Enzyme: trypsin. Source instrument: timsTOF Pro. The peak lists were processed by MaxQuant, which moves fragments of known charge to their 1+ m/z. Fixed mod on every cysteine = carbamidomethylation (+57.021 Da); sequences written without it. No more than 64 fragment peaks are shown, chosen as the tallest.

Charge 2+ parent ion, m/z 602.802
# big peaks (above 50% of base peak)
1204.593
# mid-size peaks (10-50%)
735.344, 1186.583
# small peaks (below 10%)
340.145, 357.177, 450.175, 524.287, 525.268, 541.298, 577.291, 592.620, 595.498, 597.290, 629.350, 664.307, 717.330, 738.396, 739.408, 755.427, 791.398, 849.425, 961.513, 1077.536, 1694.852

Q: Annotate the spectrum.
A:
m/z 450.18: y3 +CDR
m/z 664.31: y4 +K[+86.0368]
m/z 735.34: y5 +A
m/z 961.51: y7 +LL
m/z 357.18: b3 +QDL
m/z 541.30: b5 +LA
m/z 755.43: b6 +K[+86.0368]
m/z 717.33: y5-H2O
m/z 738.40: b6-NH3
m/z 1204.59: p

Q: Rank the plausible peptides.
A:
1. QDLLAK[+86.0368]CDR (high)